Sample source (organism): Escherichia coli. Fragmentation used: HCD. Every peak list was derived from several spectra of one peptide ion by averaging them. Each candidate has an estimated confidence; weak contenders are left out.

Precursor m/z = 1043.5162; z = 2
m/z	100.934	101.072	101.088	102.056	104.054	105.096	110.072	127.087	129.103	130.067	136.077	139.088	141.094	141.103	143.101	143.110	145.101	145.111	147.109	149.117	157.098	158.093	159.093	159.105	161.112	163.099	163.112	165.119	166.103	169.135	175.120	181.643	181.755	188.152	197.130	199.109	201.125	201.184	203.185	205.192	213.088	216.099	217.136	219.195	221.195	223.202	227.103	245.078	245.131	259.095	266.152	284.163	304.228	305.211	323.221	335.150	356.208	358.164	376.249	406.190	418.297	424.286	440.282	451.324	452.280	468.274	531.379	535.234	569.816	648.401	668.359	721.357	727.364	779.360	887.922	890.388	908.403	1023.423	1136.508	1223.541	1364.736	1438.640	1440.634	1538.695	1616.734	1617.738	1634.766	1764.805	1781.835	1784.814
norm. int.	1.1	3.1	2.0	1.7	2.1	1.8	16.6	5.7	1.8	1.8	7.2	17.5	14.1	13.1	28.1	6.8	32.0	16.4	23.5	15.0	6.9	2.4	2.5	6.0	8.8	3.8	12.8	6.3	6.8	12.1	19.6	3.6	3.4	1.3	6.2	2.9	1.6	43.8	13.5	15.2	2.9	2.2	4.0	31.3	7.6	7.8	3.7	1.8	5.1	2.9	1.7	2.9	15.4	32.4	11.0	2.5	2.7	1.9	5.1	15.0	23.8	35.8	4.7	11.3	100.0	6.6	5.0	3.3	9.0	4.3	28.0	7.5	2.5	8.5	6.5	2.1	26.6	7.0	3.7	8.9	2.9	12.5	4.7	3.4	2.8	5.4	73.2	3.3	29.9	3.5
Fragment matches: {"b1": 452.280, "y14": 1634.766, "a1": 424.286, "whole tag": 305.211, "y7": 908.403, "y1": 175.120, "y3": 406.190, "y12": 1438.640, "y10": 1223.541, "y6": 779.360, "y8": 1023.423, "y14-NH3": 1617.738, "b3": 648.401, "y9": 1136.508, "y4": 535.234, "imm Q": 101.072, "int PVS": 284.163, "y14-H2O": 1616.734, "y2": 335.150, "y1-NH3": 158.093, "imm M": 104.054, "y7-H2O": 890.388, "int IDE": 358.164, "int PVS-H2O": 266.152, "imm E": 102.056}
Candidates:
- (itraq8)-FPVSQSIDELMEAC(cam)R | 0.99
Modified residues: an iTRAQ 8-plex tag on the N-terminus and carbamidomethylation on C14
Formula: C82[13C]7H144N23[15N]O29S2
Theoretical neutral mass: 2085.0178 Da
Bond coverage: 11 of 14
Species: Escherichia coli